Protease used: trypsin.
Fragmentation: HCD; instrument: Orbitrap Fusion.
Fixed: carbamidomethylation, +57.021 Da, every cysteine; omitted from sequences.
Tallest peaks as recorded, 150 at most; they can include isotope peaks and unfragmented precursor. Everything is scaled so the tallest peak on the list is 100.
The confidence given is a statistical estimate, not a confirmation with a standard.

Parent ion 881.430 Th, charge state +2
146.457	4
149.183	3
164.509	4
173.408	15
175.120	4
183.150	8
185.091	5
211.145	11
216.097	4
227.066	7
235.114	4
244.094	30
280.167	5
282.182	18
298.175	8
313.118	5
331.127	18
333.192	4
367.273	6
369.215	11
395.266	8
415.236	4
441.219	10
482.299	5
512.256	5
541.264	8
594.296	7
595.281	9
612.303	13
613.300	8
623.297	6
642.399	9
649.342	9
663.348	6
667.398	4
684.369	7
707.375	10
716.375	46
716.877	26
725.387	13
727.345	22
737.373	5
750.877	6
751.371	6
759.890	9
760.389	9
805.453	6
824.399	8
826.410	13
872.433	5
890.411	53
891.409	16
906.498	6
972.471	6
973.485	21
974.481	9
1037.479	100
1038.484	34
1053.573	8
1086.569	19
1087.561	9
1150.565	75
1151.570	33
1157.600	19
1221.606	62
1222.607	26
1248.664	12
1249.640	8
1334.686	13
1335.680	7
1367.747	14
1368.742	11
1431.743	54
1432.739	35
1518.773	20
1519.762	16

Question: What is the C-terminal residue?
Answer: That is lysine (K).

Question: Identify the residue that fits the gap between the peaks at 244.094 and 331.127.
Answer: The two peaks differ by 87.033; this matches serine (S), residue mass 87.032.

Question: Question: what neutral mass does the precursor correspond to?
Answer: Result 1760.845 Da; calc: (m/z − 1.00728) × 2.

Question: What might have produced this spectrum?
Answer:
- DQSPLALFYNTAM[Oxidation]FK, 99%

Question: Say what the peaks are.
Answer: 183.150 PL-CO internal; 211.145 PL internal; 216.097 a(2); 227.066 b(2)-NH3; 244.094 b(2); 280.167 SPL-H2O internal; 282.182 PLA internal; 298.175 SPL internal; 313.118 b(3)-H2O; 331.127 b(3); 369.215 SPLA internal; 395.266 PLAL internal; 441.219 y(3); 512.256 y(4); 541.264 b(5); 594.296 b(6)-H2O; 612.303 b(6); 663.348 y(6)-CH4SO; 707.375 b(7)-H2O; 716.375 y(12)^2; 716.877 y(12)^2+i; 725.387 b(7); 727.345 y(6); 759.890 y(13)^2; 760.389 y(13)^2+i; 826.410 y(7)-CH4SO; 872.433 precursor-H2O^2; 890.411 y(7); 891.409 y(7)+i; 973.485 y(8)-CH4SO; 974.481 y(8)-CH4SO+i; 1037.479 y(8); 1038.484 y(8)+i; 1086.569 y(9)-CH4SO; 1150.565 y(9); 1151.570 y(9)+i; 1157.600 y(10)-CH4SO; 1221.606 y(10); 1222.607 y(10)+i; 1334.686 y(11); 1335.680 y(11)+i; 1367.747 y(12)-CH4SO; 1368.742 y(12)-CH4SO+i; 1431.743 y(12); 1432.739 y(12)+i; 1518.773 y(13)

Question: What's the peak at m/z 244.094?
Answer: m/z 244.094 is due to b(2), that is, the first 2 residues (DQ), charge 1+.